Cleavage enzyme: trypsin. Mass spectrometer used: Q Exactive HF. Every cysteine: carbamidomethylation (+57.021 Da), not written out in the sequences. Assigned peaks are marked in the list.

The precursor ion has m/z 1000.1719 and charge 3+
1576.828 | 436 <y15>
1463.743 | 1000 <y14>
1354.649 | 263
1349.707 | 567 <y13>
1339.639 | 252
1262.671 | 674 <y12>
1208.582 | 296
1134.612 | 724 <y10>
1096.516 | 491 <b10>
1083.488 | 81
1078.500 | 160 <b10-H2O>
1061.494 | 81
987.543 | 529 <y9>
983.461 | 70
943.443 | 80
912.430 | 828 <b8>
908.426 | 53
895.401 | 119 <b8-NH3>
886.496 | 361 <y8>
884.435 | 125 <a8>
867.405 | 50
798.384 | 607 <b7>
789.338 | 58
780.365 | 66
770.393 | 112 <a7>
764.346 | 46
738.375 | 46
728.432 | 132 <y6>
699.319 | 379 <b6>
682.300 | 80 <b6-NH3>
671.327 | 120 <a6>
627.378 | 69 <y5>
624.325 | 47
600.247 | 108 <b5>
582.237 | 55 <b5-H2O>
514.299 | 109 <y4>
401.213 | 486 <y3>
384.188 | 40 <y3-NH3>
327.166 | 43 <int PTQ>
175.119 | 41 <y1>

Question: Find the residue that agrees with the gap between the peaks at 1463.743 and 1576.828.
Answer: Spacing 113.085 -> leucine or isoleucine (L/I), residue mass 113.084.

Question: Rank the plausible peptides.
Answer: HFNSNVVNPSPTQLNSGAFTSATLIPER (secure, 99%)

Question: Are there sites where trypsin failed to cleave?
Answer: The peptide contains none.

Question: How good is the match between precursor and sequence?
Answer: Calculated m/z: 1000.1721; error: -0.2 ppm.

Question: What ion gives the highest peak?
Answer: Peak at m/z 1463.743, assigned y14: the last 14 residues (NSGAFTSATLIPER), charge 1+.